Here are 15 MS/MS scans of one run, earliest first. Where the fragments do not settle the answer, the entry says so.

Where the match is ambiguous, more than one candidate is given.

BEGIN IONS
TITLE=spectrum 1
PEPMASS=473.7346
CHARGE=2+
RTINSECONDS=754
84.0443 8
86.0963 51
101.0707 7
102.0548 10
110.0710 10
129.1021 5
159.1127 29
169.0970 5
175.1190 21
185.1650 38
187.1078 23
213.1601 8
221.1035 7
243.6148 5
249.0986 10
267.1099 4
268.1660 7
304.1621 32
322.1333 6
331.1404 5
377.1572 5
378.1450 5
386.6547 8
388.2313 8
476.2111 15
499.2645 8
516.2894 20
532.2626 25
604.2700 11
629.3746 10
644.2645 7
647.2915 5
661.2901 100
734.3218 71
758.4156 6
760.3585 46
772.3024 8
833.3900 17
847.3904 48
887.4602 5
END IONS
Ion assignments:
  661.2901 y6+
  847.3904 y8+
  760.3585 y7+
  304.1621 y2+
  159.1127 a2+
  187.1078 b2+
  175.1190 y1+
  476.2111 y4+
  604.2700 y5+
  102.0548 imm. E
  84.0443 imm. E-H2O
  268.1660 b3-H2O+
  644.2645 y6-NH3+
  101.0707 imm. Q
  169.0970 b2-H2O+
Peptide call: VSVGQGDER
Certainty: very high, 99%
Could also be: none
Precursor mass error: +3.2 ppm; Protein match: Transmembrane protein (TGME49_225150, S8EXB9); Residues: 370-378; Order not fixed by the main ion series: G6-D7

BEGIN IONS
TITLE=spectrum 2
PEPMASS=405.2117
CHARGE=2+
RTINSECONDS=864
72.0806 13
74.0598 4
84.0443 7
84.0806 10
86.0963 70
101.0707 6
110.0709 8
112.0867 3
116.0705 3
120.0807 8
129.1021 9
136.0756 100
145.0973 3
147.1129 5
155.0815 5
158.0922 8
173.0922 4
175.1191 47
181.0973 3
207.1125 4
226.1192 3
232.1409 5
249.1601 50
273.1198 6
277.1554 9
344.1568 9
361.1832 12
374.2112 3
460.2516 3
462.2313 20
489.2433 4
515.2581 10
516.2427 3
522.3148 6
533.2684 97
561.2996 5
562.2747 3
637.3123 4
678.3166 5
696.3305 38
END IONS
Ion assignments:
  136.0756 imm. Y
  533.2684 y5+
  86.0963 imm. L/I
  249.1601 a2+
  175.1191 y1+
  696.3305 y6+
  462.2313 y4+
  361.1832 y3+
  515.2581 y5-H2O+
  277.1554 b2+
  344.1568 y3-NH3+
  158.0922 y1-NH3+
  273.1198 y2-NH3+
  678.3166 y6-H2O+
  155.0815 int. AT-H2O
  74.0598 imm. T
  173.0922 int. AT
  145.0973 int. AT-CO
  516.2427 y5-NH3+
  112.0867 imm. R-NH3
Peptide call: LYATADR
Certainty: very high, 99%
Could also be: none
Precursor mass error: +1.1 ppm; Protein match: Transmembrane protein (TGME49_212300, S8G5E3); Residues: 597-603; Order not fixed by the main ion series: A5-D6

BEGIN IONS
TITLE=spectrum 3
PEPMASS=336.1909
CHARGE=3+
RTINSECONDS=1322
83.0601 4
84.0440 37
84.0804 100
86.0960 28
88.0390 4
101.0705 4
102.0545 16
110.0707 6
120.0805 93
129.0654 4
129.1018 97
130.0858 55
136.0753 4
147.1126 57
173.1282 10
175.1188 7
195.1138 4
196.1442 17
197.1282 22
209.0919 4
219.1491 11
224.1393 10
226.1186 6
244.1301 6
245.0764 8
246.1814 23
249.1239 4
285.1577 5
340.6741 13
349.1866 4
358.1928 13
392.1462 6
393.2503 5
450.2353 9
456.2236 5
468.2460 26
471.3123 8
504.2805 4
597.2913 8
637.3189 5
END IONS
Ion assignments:
  84.0804 imm. K-NH3
  129.1018 y1-H2O+
  120.0805 imm. F
  147.1126 y1+
  130.0858 y1-NH3+
  84.0440 imm. E-H2O
  86.0960 imm. L/I
  468.2460 b4-NH3+
  246.1814 y2+
  197.1282 y3++
  102.0545 imm. E
  224.1393 b2-H2O+
  245.0764 int. DE
  597.2913 b5-NH3+
  244.1301 int. KD
  392.1462 int. DEF
  393.2503 y3+
  637.3189 y5+
  88.0390 imm. D
  504.2805 y4-H2O+
  101.0705 a1+
Peptide call: QLKDEFVK
Certainty: very high, 99%
Could also be: none
Precursor mass error: +1.4 ppm; Protein match: Thioredoxin domain-containing protein (TGME49_204480, S8F2N8); Residues: 307-314; Order not fixed by the main ion series: Q1-K3, D4-E5

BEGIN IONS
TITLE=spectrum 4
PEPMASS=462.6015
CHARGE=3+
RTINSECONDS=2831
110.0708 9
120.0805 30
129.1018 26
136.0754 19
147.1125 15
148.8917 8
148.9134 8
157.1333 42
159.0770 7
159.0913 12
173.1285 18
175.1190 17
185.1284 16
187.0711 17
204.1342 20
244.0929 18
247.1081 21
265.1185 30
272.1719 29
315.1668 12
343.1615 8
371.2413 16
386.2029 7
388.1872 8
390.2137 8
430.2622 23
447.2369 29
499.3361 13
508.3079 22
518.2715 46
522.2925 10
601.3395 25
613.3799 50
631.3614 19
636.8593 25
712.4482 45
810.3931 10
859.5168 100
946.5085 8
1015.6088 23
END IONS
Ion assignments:
  859.5168 y7+
  613.3799 y5+
  712.4482 y6+
  157.1333 a2+
  120.0805 imm. F
  272.1719 y2+
  636.8593 y12++
  601.3395 y11++
  1015.6088 y9+
  430.2622 y7++
  508.3079 y9++
  244.0929 int. GEG
  187.0711 int. GE
  175.1190 y1+
  371.2413 y3+
  185.1284 b2+
  499.3361 y4+
  343.1615 int. GEGV
  159.0770 int. GE-CO
Peptide call: LAGEGVFVNKVPR
Certainty: very high, 99%
Could also be: none
Precursor mass error: -0.0 ppm; Protein match: Uncharacterized protein (TGME49_225690, S8G5U5); Residues: 410-422; Order not fixed by the main ion series: G3-E4, G5-V6

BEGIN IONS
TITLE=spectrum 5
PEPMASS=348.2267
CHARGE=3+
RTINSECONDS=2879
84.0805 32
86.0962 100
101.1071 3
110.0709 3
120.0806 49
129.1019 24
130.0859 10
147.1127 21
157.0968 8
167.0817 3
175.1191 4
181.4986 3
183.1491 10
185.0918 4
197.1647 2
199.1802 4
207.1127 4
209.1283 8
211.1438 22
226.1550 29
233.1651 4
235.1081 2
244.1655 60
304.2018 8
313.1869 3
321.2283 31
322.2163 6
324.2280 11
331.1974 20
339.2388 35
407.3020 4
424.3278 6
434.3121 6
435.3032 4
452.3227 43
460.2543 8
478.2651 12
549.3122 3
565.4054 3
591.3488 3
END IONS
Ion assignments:
  86.0962 imm. L/I
  244.1655 y2+
  120.0806 imm. F
  452.3227 b4+
  339.2388 b3+
  84.0805 imm. K-NH3
  321.2283 b3-H2O+
  226.1550 b2+
  129.1019 y1-H2O+
  211.1438 int. PL
  147.1127 y1+
  331.1974 y3+
  478.2651 y4+
  324.2280 int. PLI
  130.0859 y1-NH3+
  183.1491 int. PL-CO
  157.0968 y3-H2O++
  209.1283 b2-NH3+
  460.2543 y4-H2O+
  424.3278 a4+
  434.3121 b4-H2O+
  322.2163 b3-NH3+
  207.1127 int. FS-CO
  185.0918 int. SP
  565.4054 b5+
  591.3488 y5+
  167.0817 int. SP-H2O
  313.1869 y3-H2O+
  101.1071 a1+
  235.1081 int. FS
Peptide call: KPLIIFSPK
Certainty: very high, 99%
Could also be: none
Precursor mass error: -0.4 ppm; Protein match: 2-oxoglutarate dehydrogenase, mitochondrial (TGME49_244200, S8F732); Residues: 924-932; Order not fixed by the main ion series: K1-P2

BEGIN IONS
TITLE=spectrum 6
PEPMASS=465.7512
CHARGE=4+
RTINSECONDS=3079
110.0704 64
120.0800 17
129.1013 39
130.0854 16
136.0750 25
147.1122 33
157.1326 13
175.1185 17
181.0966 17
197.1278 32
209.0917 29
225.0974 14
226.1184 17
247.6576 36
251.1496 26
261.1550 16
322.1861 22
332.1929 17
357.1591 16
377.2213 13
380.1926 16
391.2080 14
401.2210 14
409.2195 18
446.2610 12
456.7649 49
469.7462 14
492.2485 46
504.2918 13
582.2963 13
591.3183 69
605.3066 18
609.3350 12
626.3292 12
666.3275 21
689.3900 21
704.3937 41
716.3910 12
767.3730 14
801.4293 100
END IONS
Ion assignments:
  801.4293 y7+
  591.3183 b6-H2O+
  110.0704 imm. H
  129.1013 y1-H2O+
  147.1122 y1+
  197.1278 int. PV
  251.1496 int. IH
  322.1861 b3+
  409.2195 b4+
  605.3066 y5+
  332.1929 y3+
  130.0854 y1-NH3+
  357.1591 int. PVC[+57.0215]
  261.1550 y2+
  380.1926 int. ELH
  225.0974 int. HS
  401.2210 y7++
  469.7462 y8++
  391.2080 b4-H2O+
  582.2963 y10-NH3++
  504.2918 b5-H2O+
  157.1326 a2+
  626.3292 y11++
  609.3350 b6+
Peptide call: AIHSLSAELHPVC[+57.0215]LANK
Certainty: very high, 99%
Could also be: none
Precursor mass error: +1.8 ppm; Protein match: Transmembrane protein (TGME49_225330, S8G5S4); Residues: 506-522; Order not fixed by the main ion series: A1-H3, L5-S6, A7-L9, P11-V12, C13-L14

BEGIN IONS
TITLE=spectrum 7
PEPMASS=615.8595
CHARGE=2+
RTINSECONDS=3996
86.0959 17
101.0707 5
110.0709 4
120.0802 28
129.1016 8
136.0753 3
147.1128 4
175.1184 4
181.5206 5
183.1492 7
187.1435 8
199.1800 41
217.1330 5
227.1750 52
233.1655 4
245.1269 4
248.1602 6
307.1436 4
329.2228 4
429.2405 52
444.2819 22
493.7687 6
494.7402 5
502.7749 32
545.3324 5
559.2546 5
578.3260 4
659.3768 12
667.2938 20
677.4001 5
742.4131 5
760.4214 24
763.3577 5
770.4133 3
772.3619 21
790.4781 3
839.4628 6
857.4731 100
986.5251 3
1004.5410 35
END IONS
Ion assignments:
  857.4731 y8+
  227.1750 b2+
  429.2405 y8++
  199.1800 a2+
  1004.5410 y9+
  502.7749 y9++
  120.0802 imm. F
  760.4214 y7+
  444.2819 y4+
  86.0959 imm. L/I
  659.3768 y6+
  129.1016 y1-H2O+
  839.4628 y8-H2O+
  493.7687 y9-H2O++
  248.1602 y2+
  742.4131 y7-H2O+
  217.1330 int. FP-CO
  545.3324 y5+
  147.1128 y1+
  245.1269 int. FP
  770.4133 b7-NH3+
  986.5251 y9-H2O+
Peptide call: LLFPTNTPVTK
Certainty: very high, 99%
Could also be: none
Precursor mass error: +2.0 ppm; Protein match: asparagine synthase (glutamine-hydrolyzing) (TGME49_253430, A0A125YQ68); Residues: 514-524; Order not fixed by the main ion series: P8-V9

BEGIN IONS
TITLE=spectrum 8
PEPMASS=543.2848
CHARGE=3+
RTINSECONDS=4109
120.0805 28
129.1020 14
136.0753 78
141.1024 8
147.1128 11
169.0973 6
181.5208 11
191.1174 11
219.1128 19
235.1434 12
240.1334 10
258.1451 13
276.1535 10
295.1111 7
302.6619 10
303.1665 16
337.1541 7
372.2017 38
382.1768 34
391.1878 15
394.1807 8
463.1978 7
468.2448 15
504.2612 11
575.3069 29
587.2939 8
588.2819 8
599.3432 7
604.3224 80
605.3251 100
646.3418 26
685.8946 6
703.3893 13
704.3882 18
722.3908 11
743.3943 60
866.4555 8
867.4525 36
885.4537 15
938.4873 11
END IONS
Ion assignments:
  136.0753 imm. Y
  743.3943 y7+
  372.2017 y7++
  867.4525 b7-H2O+
  575.3069 y5+
  120.0805 imm. F
  646.3418 y6+
  704.3882 b6-H2O+
  468.2448 int. PAALD
  391.1878 y3+
  885.4537 b7+
  129.1020 y1-H2O+
  258.1451 y2-H2O+
  504.2612 y4+
  147.1128 y1+
  722.3908 b6+
  240.1334 int. PAA
  276.1535 y2+
  141.1024 int. PA-CO
  394.1807 int. FM[+15.9949]V
  295.1111 int. FM[+15.9949]
  169.0973 int. PA
Peptide call: IKFM[+15.9949]VSYPAALDEK
Certainty: very high, 99%
Could also be: none
Precursor mass error: -0.1 ppm; Protein match: DnaJ protein, putative (TGME49_258390, A0A125YTQ1); Residues: 362-375; Order not fixed by the main ion series: I1-S6

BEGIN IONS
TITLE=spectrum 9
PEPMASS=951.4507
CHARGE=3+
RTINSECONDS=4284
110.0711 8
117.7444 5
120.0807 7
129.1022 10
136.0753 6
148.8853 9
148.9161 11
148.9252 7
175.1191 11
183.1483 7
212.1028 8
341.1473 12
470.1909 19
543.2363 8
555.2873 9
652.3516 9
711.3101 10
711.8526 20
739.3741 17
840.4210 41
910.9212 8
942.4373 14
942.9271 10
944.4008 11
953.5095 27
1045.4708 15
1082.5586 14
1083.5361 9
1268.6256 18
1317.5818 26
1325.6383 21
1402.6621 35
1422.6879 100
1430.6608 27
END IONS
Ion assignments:
  1422.6879 y14+
  840.4210 y8+
  1402.6621 a15+
  953.5095 y9+
  1430.6608 b15+
  1317.5818 b14+
  1325.6383 y13+
  711.8526 y14++
  470.1909 int. PGGEE
  1268.6256 y12+
  739.3741 y7+
  1045.4708 b10+
  1082.5586 y10+
  341.1473 int. PGGE
  944.4008 b9+
  175.1191 y1+
  711.3101 b6-H2O+
  652.3516 y6+
  212.1028 int. PGG
  543.2363 b11-NH3++
  120.0807 imm. F
Peptide call: EDDRNVSGATGASGLPGGEEITSGFATTR
Certainty: high, 90%
Could also be: none
Precursor mass error: +2.9 ppm; Protein match: Uncharacterized protein (TGME49_292975, A0A125YQR9); Residues: 1948-1976; Order not fixed by the main ion series: E1-A9, G11-G14, G18-E19, G24-T28

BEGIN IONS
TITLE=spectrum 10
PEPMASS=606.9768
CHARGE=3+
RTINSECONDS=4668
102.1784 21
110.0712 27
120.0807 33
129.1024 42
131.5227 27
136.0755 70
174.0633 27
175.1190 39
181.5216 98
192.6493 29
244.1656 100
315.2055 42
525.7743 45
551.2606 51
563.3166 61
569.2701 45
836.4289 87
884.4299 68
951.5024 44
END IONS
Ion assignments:
  244.1656 y2+
  836.4289 y7+
  884.4299 b9+
  563.3166 y5+
  551.2606 b6-H2O+
  569.2701 b6+
  129.1024 y1-H2O+
  315.2055 y3+
  120.0807 imm. F
  110.0712 imm. H
Peptide call: AHVSSSPFAVC[+57.0215]LTFAPK
Certainty: high, 90%
Could also be: none
Precursor mass error: -2.7 ppm; Protein match: Nucleoporin FG repeat region protein (TGME49_313430, S8EXW7); Residues: 2884-2900; Order not fixed by the main ion series: A1-S6, P7-A9, C11-L12, T13-F14, P16-K17

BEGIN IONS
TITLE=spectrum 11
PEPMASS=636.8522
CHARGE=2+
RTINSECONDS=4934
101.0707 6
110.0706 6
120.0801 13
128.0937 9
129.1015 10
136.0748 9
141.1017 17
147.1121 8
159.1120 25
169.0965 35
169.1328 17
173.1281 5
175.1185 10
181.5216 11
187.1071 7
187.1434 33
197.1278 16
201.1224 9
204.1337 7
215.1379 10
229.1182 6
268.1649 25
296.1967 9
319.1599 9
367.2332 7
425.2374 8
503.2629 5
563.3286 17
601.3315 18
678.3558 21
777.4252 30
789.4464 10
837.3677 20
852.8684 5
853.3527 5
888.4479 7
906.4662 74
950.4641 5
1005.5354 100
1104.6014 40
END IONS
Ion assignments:
  1005.5354 y8+
  906.4662 y7+
  1104.6014 y9+
  169.0965 b2+
  777.4252 y6+
  268.1649 b3+
  678.3558 y5+
  601.3315 y10++
  141.1017 a2+
  563.3286 y4+
  169.1328 int. PV-CO
  197.1278 int. PV
  120.0801 imm. F
  175.1185 y1+
  296.1967 int. PVV
  201.1224 int. VE-CO
  425.2374 int. PVVE
  888.4479 y7-H2O+
  367.2332 b4+
  101.0707 imm. Q
  229.1182 int. VE
Peptide call: APVVEVDQLFR
Certainty: very high, 99%
Could also be: none
Precursor mass error: +1.9 ppm; Protein match: SWI2/SNF2-containing PHD finger protein (TGME49_236970, S8EW83); Residues: 666-676; Order not fixed by the main ion series: Q8-F10

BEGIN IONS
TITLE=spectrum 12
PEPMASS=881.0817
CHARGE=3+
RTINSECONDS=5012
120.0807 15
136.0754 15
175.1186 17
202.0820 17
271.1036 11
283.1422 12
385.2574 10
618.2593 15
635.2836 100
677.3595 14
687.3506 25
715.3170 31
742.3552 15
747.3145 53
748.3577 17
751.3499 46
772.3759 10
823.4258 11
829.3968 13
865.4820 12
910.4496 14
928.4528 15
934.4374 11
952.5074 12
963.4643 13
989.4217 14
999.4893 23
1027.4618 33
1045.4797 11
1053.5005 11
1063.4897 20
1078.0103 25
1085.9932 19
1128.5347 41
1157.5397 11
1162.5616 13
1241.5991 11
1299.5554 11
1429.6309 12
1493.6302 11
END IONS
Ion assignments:
  751.3499 y7+
  1128.5347 b10+
  1027.4618 y9+
  687.3506 y7-CH4SO+
  999.4893 b9+
  748.3577 y14-H2O++
  136.0754 imm. Y
  928.4528 b8+
  742.3552 b6+
  120.0807 imm. F
  910.4496 b8-H2O+
  963.4643 y9-CH4SO+
  829.3968 b7+
  772.3759 b14++
Peptide call: AYHEQLSVAEITNSAFEPASM[+15.9949]MAK
Certainty: low, 45%
Could also be: AYHEQLSVAEITNSAFEPASMM[+15.9949]AK (low, 45%)
The fragments leave the site open.
Protein match: Tubulin alpha chain (P10873); Residues: 281-304

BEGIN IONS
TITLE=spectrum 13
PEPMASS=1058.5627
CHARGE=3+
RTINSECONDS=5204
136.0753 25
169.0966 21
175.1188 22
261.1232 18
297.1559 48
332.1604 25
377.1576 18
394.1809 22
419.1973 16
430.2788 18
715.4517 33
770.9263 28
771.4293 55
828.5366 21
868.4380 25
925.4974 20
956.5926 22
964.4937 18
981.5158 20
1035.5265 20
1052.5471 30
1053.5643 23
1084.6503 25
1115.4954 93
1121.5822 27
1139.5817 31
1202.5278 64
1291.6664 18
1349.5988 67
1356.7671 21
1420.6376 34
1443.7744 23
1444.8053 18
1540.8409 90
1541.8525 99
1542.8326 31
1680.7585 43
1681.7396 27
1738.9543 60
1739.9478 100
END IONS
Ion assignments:
  1739.9478 y17+ iso1
  1541.8525 y15+ iso1
  1540.8409 y15+
  1738.9543 y17+
  297.1559 int. PAQ
  715.4517 y7+
  1139.5817 b11+
  1052.5471 b10+
  770.9263 y15++
  1121.5822 b11-H2O+
  868.4380 b8+
  332.1604 int. APY
  136.0753 imm. Y
  1084.6503 y10+
  1443.7744 y14+
  956.5926 y9+
  175.1188 y1+
  394.1809 b4+
  169.0966 int. AP
  828.5366 y8+
  1356.7671 y13+
  1035.5265 b10-NH3+
  925.4974 y18-NH3++
  981.5158 b9+
  964.4937 b9-NH3+
  430.2788 y4+
  261.1232 int. PY
  377.1576 b4-NH3+
Peptide call: QGHAPYTLLASPAQPTPSGSQQQLTALAALR
Certainty: very high, 99%
Could also be: none
Precursor mass error: +1.1 ppm; Protein match: Uncharacterized protein (TGME49_232080, S8GK56); Residues: 8972-9002; Order not fixed by the main ion series: Q1-A4, P5-L8, P12-Q14, P15-T16, G19-Q21, T25-L27, A28-L30

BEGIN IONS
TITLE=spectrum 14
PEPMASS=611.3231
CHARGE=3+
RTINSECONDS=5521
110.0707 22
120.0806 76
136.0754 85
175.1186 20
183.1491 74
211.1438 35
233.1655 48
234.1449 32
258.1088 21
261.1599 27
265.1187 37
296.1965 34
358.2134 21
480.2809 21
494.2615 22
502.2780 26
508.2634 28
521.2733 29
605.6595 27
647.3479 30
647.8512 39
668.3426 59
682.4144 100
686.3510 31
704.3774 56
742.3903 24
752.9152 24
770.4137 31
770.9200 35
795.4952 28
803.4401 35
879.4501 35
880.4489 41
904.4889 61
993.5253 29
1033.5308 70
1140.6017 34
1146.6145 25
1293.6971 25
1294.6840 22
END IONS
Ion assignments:
  120.0806 imm. F
  183.1491 int. PI-CO
  1033.5308 y9+
  904.4889 y8+
  668.3426 b6-H2O+
  704.3774 y6+
  233.1655 int. IF-CO
  647.8512 y11++ iso1
  803.4401 y7+
  211.1438 int. PI
  234.1449 y2+
  686.3510 b6+
  647.3479 y11++
  521.2733 b5-H2O+
  508.2634 y9-H2O++
  261.1599 int. IF
  1146.6145 y10+
  110.0707 imm. H
  358.2134 int. PIF
  258.1088 b2+
  480.2809 y4+
Peptide call: QEAPIFIETVSHFVSK
Certainty: very high, 99%
Could also be: none
Precursor mass error: -2.3 ppm; Protein match: Cwfj family protein (TGME49_235350, S8ETJ3); Residues: 671-686; Order not fixed by the main ion series: Q1-E2, A3-I5, S11-H12, F13-V14, S15-K16

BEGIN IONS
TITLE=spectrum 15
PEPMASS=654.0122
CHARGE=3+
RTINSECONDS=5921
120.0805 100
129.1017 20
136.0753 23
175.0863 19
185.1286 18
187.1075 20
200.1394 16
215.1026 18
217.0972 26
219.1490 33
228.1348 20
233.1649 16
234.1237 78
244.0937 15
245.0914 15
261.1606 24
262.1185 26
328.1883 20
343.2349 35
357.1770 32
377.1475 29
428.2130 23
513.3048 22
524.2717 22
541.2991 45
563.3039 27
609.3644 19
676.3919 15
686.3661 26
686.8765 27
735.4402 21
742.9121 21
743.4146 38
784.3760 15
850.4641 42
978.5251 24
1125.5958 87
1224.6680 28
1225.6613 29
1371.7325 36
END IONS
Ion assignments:
  120.0805 imm. F
  1125.5958 y9+
  234.1237 a2+
  850.4641 y7+
  743.4146 y12++ iso1
  1371.7325 y11+
  343.2349 y3+
  1225.6613 y10+ iso1
  377.1475 b3+
  1224.6680 y10+
  563.3039 y9++
  686.3661 y11++
  262.1185 b2+
  978.5251 y8+
  261.1606 int. IF
  136.0753 imm. Y
  742.9121 y12++
  735.4402 y6+
  129.1017 y1-H2O+
  187.1075 int. DV-CO
  328.1883 int. DVI
  215.1026 int. DV
  233.1649 int. IF-CO
  244.0937 int. QD
  245.0914 b2-NH3+
Peptide call: NFDVIFVFQDYTKPVK
Certainty: very high, 99%
Could also be: none
Precursor mass error: +0.3 ppm; Protein match: FACT complex subunit (FACT140, A0A125YHC4); Residues: 1013-1028; Order not fixed by the main ion series: N1-F2, Y11-K13, P14-K16

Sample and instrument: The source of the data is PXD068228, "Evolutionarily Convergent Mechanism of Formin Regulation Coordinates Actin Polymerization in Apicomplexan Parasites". Organism: Toxoplasma gondii ME49. The enzyme used for digestion was trypsin. Recorded on Orbitrap Eclipse.